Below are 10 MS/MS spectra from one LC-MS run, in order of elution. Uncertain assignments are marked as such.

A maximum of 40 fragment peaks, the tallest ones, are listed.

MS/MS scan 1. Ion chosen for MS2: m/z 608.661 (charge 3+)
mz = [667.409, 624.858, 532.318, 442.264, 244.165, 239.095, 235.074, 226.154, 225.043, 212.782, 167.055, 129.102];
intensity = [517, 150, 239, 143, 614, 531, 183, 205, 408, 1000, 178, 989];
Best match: M[Oxidation]SDVKPSPGGGKPKPTPK
How sure: good
Matched intensity: 56%
Matched peaks: 129.102: y1-H2O, 244.165: y2, 667.409: y6, 532.318: y11++, 226.154: y2-H2O, 235.074: b2, 442.264: y4

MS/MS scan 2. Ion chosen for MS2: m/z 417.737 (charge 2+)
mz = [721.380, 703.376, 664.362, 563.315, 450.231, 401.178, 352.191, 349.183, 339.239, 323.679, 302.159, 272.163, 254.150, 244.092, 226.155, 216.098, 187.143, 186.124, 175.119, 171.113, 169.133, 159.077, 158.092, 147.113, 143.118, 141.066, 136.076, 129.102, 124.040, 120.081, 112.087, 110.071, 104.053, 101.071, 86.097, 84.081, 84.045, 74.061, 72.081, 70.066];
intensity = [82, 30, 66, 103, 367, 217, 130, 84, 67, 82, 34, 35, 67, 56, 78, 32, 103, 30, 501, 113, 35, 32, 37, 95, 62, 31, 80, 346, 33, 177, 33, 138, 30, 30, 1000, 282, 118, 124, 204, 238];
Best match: LGTLTSSR
How sure: firm
Matched intensity: 55%
Matched peaks: 86.097: L/I immonium, 175.119: y1, 450.231: y4, 352.191: y7-H2O++, 74.061: T immonium, 171.113: b2, 563.315: y5, 349.183: y3, 323.679: y6-H2O++, 721.380: y7, 254.150: b3-H2O, 664.362: y6, 143.118: a2, 158.092: y1-NH3, 272.163: b3, 112.087: R-NH3 immonium, 159.077: GT internal, 141.066: GT-H2O internal, 703.376: y7-H2O

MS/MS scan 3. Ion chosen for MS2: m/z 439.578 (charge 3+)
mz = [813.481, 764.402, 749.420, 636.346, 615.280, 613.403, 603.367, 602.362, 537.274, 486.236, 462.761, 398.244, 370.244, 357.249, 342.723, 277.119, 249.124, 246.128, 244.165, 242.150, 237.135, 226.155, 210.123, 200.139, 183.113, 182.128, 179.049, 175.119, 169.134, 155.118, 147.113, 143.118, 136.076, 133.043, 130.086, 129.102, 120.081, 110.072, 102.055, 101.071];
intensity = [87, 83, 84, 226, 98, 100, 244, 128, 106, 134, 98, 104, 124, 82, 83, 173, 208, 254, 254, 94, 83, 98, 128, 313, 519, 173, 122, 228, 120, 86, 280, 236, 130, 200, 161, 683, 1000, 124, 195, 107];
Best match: QVFEEAGAKLPK
How sure: firm
Matched intensity: 52%
Matched peaks: 120.081: F immonium, 129.102: y1-H2O, 200.139: a2, 147.113: y1, 244.165: y2, 102.055: E immonium, 130.086: y1-NH3, 486.236: b4-H2O, 210.123: b2-H2O, 370.244: GAKL internal, 101.071: a1, 613.403: y6, 226.155: y2-H2O, 615.280: b5-H2O, 462.761: y9-H2O++, 813.481: y8, 342.723: y7++, 357.249: y3

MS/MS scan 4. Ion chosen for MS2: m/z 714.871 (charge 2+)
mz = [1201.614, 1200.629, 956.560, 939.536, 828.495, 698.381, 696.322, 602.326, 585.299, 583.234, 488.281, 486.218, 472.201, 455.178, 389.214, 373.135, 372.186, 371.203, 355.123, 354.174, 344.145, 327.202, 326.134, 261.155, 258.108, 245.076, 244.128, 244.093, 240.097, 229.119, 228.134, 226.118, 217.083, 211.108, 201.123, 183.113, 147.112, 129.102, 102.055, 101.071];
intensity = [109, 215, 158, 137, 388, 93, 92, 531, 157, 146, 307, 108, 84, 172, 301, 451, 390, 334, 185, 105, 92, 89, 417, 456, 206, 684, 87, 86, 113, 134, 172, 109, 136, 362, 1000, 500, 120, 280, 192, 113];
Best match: EVDEQLLNVQNK
How sure: tentative
Runners-up: EVDEQILNVQNK, tentative
Matched peaks for the first candidate: 201.123: a2, 245.076: DE internal, 602.326: y5, 261.155: y2, 373.135: DEQ internal, 326.134: b3-H2O, 372.186: y3-NH3, 828.495: y7, 211.108: b2-H2O, 371.203: y3-H2O, 488.281: y4, 389.214: y3, 129.102: y1-H2O, 1200.629: y10, 258.108: EQ internal, 102.055: a1, 355.123: DEQ-H2O internal, 228.134: LN internal, 455.178: b4-H2O, 956.560: y8, 585.299: y5-NH3, 583.234: b5-H2O, 217.083: DE-CO internal, 229.119: b2, 147.112: y1, 101.071: Q immonium, 240.097: EQ-H2O internal, 486.218: DEQL internal, 698.381: y6-NH3, 696.322: b6-H2O, 344.145: b3, 327.202: LNV internal, 244.128: y2-NH3, 472.201: VDEQ internal

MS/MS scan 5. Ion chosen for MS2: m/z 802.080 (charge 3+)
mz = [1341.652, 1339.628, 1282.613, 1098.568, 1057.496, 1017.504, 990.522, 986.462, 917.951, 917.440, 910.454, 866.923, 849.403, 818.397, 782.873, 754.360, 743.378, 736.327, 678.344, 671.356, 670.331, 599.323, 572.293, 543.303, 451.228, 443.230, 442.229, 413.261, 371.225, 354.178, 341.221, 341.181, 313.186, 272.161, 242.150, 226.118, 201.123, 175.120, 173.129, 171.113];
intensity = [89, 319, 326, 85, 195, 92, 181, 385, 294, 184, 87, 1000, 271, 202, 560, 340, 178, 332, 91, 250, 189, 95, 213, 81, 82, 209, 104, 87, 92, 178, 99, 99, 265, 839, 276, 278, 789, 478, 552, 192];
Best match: SLAVSLTPAGPAGPQAHLTYC[Carbamidomethyl]HR
How sure: firm
Matched intensity: 74%
Matched peaks: 866.923: y16++, 272.161: b3, 201.123: b2, 782.873: y14++, 173.129: a2, 175.120: y1, 986.462: y7, 754.360: y13++, 736.327: y5, 1282.613: y10, 1339.628: y11, 226.118: PQ internal, 849.403: y6, 818.397: y15++, 1057.496: y8, 171.113: AV internal, 670.331: y11++, 917.440: y17++, 354.178: AGPQ internal, 1017.504: y19++, 371.225: b4, 451.228: PAGPQ internal

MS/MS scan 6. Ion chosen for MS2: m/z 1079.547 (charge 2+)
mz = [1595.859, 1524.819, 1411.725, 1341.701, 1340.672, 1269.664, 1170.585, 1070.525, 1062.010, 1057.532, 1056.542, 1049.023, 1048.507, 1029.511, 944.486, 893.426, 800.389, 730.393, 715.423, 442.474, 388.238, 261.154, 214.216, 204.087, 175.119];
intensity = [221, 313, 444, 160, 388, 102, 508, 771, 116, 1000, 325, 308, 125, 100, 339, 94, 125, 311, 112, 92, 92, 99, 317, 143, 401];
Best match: TTSC[Carbamidomethyl]LALAAVNPEDRNALNK
How sure: firm
Matched intensity: 49%
Matched peaks: 1070.525: precursor-H2O++, 1170.585: y10, 1411.725: y13, 1340.672: y12, 1056.542: y9, 1524.819: y14, 1595.859: y15, 800.389: b15++, 715.423: y6, 1269.664: y11, 261.154: y2

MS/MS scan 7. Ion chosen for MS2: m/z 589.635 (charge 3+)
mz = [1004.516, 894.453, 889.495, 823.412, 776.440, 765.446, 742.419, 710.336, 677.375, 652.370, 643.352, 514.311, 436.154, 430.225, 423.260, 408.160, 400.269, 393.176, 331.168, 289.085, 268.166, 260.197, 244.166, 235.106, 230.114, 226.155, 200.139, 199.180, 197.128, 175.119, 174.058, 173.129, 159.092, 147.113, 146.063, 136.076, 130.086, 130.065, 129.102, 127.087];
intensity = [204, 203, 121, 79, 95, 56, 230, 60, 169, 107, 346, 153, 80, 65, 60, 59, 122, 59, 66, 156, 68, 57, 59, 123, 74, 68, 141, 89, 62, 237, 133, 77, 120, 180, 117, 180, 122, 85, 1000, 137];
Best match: AKEEKDWDITQYIK
How sure: good
Matched intensity: 36%
Matched peaks: 129.102: y1-H2O, 136.076: Y immonium, 147.113: y1, 200.139: b2, 130.086: y1-NH3, 159.092: W immonium, 652.370: y5, 423.260: y3, 260.197: y2, 765.446: y6

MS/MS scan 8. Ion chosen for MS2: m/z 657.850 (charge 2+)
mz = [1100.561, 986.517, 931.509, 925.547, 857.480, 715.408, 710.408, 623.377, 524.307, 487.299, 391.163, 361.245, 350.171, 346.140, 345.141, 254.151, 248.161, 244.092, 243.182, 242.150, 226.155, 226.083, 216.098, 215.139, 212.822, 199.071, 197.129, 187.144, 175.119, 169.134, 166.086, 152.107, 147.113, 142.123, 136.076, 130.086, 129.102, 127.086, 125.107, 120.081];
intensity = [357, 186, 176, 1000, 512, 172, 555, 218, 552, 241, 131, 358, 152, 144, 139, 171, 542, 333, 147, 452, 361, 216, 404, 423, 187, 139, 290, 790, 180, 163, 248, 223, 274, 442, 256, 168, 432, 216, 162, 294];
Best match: LTNEFSVYLTK
How sure: firm
Matched intensity: 61%
Matched peaks: 187.144: a2, 710.408: y6, 524.307: y4, 248.161: y2, 857.480: y7, 129.102: y1-H2O, 215.139: b2, 216.098: TN internal, 361.245: y3, 1100.561: y9, 244.092: NE internal, 120.081: F immonium, 197.129: b2-H2O, 147.113: y1, 136.076: Y immonium, 623.377: y5, 226.083: NE-H2O internal, 986.517: y8, 130.086: y1-NH3, 350.171: SVY internal, 345.141: TNE internal, 391.163: NEF internal

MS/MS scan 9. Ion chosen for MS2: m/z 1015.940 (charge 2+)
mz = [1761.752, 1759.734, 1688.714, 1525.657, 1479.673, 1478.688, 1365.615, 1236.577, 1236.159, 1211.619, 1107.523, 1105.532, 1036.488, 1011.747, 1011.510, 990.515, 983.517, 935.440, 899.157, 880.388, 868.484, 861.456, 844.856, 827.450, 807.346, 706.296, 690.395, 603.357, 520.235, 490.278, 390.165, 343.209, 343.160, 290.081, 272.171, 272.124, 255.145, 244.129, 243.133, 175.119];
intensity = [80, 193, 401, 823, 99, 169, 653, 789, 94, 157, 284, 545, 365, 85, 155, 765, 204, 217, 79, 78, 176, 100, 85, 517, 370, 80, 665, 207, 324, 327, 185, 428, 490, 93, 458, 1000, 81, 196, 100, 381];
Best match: DGVAYC[Carbamidomethyl]EMDYHSLFAPR
How sure: firm
Matched intensity: 73%
Matched peaks: 272.124: b3, 1525.657: y12, 1236.577: y10, 990.515: y8, 690.395: y6, 1365.615: y11, 1105.532: y9, 827.450: y7, 343.160: b4, 272.171: y2, 343.209: y3, 1688.714: y13, 175.119: y1, 490.278: y4, 603.357: y5, 244.129: a3, 1759.734: b15, 290.081: C[Carbamidomethyl]E internal, 255.145: y2-NH3, 880.388: y14++

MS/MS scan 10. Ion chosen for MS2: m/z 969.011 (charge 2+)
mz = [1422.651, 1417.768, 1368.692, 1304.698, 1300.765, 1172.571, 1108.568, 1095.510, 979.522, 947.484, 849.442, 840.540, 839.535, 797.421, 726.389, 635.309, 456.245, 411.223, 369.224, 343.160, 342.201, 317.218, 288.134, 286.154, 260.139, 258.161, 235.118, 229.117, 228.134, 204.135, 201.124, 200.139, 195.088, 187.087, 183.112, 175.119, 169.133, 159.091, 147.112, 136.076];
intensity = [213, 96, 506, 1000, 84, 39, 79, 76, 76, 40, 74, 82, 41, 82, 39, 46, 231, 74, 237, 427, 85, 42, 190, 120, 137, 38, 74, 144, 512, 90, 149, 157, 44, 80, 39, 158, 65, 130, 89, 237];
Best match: NLDLLPVEM[Oxidation]VAQQTPPR
How sure: firm
Matched intensity: 58%
Matched peaks: 1304.698: y12-CH4SO, 228.134: b2, 1368.692: y12, 343.160: b3, 369.224: y3, 456.245: b4, 175.119: y1, 200.139: a2, 342.201: LDL internal, 797.421: y7, 1108.568: y10-CH4SO, 1172.571: y10, 726.389: y6

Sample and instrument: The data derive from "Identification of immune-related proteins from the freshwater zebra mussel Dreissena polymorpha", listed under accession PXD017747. Sampled organism(s): Dreissena polymorpha. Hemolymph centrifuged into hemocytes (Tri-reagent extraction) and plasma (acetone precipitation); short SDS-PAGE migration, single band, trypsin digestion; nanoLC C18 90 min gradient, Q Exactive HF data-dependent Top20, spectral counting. The digesting enzyme was trypsin. The instrument was Q Exactive HF.